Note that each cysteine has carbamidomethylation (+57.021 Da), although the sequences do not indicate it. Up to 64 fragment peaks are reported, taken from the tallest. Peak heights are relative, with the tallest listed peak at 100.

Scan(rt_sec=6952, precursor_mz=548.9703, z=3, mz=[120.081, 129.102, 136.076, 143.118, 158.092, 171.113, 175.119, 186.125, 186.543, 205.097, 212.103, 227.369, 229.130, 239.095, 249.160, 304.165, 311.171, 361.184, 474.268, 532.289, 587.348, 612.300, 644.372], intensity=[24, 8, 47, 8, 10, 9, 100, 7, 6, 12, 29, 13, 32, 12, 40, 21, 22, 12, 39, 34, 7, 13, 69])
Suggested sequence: LYPNVTEALGILADR (highly likely)
Modifications: none
Molecular formula: C74H121N19O23
Calculated mass: 1643.8883 Da
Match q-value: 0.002
Species: Paracoccus denitrificans
Precursor neutral mass: 1643.889 Da
Order taken from the database: L1-L9, A13-D14
Fragment ions:
m/z 175.119: y1
m/z 644.372: y6
m/z 136.076: immonium Y
m/z 249.160: a2
m/z 474.268: y4
m/z 212.103: int(PN)
m/z 311.171: int(PNV)
m/z 612.300: int(PNVTEA)
m/z 361.184: y3
m/z 158.092: y1-NH3
m/z 171.113: int(LG)
m/z 143.118: int(LG-CO)
m/z 587.348: y5

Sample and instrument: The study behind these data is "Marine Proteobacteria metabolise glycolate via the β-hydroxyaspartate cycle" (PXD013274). Origin (species): Paracoccus denitrificans PD1222. Sample conditions: strain: PD1222; material: cells; time: mid-exponential phase; extract: SDS lysate, tryptic peptides (SP3). Digestion was done with trypsin. The mass spectrometer was Q Exactive.